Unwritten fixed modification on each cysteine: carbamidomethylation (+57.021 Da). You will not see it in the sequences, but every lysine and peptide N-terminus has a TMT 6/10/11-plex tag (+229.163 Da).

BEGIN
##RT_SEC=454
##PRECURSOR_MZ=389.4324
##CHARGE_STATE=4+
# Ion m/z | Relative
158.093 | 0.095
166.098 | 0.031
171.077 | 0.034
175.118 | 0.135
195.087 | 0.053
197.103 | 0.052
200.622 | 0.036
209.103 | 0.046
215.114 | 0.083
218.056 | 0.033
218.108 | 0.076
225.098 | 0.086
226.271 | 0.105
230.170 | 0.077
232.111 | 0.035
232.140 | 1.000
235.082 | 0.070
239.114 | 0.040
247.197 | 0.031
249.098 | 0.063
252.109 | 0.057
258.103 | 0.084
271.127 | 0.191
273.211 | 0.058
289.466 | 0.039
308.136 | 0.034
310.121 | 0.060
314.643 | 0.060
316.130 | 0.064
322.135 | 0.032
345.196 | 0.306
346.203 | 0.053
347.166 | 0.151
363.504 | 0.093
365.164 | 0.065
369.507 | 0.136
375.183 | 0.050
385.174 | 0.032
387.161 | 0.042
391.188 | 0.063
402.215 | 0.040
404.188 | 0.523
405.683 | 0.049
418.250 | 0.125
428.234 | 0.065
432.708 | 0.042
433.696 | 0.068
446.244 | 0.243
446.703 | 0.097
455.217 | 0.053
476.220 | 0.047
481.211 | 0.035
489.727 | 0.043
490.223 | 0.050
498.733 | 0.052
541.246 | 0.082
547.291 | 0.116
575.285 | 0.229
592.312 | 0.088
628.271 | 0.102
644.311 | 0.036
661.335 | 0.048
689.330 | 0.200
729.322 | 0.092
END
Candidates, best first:
1. DTENHTSHGDGR (99%)
Modified residues: only the fixed ones | Molecular formula: C58[13C]4H96N21[15N]O25 | Calculated monoisotopic mass: 1553.7022 Da | Error: -1.1 ppm | Matched intensity: 72% | Backbone bonds with an ion: 11 of 11 | Protein: MAP/microtubule affinity-regulating kinase 3 (MARK3, P27448) | Residues: 14-25 | Protein's organism: Homo sapiens | Neutral mass: 1553.700 Da | Stretches of unproven order: none
Annotation:
| m/z | ion |
|---|---|
| 158.093 | y1-NH3+ |
| 175.118 | y1+ |
| 195.087 | int(HG) |
| 197.103 | int(SH-CO) |
| 215.114 | y2-NH3+ |
| 225.098 | int(SH) |
| 230.170 | tag ion |
| 232.140 | y2+ |
| 239.114 | int(HT) |
| 252.109 | int(NH) |
| 271.127 | y5++ |
| 289.466 | y8+++ |
| 314.643 | y6++ |
| 345.196 | b1+ |
| 347.166 | y3+ |
| 365.164 | y7++ |
| 385.174 | precursor-NH3++++ |
| 387.161 | y4-NH3+ |
| 404.188 | y4+ |
| 418.250 | a2+ |
| 428.234 | b2-H2O+ |
| 433.696 | y8++ |
| 446.244 | b2+ |
| 455.217 | b6-H2O++ |
| 498.733 | b7-H2O++ |
| 541.246 | y5+ |
| 547.291 | a3+ |
| 575.285 | b3+ |
| 628.271 | y6+ |
| 661.335 | a4+ |
| 689.330 | b4+ |
| 729.322 | y7+ |

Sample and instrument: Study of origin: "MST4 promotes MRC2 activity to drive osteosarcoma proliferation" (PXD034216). Source species: Homo sapiens. Sample conditions: strain: SaOS-2; material: osteosarcoma cells; tmt mix: MST4 overexpression and empty vector control, three replicates each. Digestion was done with trypsin. The measurements used Orbitrap Fusion as the mass spectrometer and HCD for fragmentation.